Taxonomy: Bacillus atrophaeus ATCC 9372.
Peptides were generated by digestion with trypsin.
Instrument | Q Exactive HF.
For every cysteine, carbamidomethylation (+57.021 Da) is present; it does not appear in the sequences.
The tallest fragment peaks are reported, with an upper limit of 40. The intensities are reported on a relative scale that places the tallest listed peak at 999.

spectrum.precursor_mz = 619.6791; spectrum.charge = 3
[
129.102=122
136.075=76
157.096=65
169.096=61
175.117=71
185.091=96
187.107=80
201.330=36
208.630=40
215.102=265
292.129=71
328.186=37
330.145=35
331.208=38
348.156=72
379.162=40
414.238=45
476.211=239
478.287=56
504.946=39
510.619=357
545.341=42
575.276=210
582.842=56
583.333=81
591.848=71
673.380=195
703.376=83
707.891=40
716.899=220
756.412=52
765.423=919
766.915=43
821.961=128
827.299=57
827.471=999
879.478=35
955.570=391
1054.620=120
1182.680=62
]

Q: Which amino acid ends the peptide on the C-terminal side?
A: The residue is arginine (R).

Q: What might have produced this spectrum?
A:
- VDIPSYQVKPGQTIGVR, probability 99%

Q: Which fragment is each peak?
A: y8 827.471, y14²⁺ 765.423, y9 955.570, y14³⁺ 510.619, b2 215.102, internal PSYQ 476.211, y13²⁺ 716.899, internal PSYQV 575.276, y12²⁺ 673.380, y15²⁺ 821.961, internal GV-CO 129.102, y10 1054.620, internal PS 185.091, internal PSYQVK 703.376, y11-NH3²⁺ 583.333, a2 187.107, Y immonium 136.075, internal PSY 348.156, y1 175.117, internal YQ 292.129, y11²⁺ 591.848, internal GV 157.096, y11 1182.680, y9²⁺ 478.287, y11-H2O²⁺ 582.842, y14-H2O²⁺ 756.412, y8²⁺ 414.238, y5 545.341, internal SYQ 379.162, y13-H2O²⁺ 707.891, y3 331.208, b3 328.186, y16²⁺ 879.478, internal PSY-H2O 330.145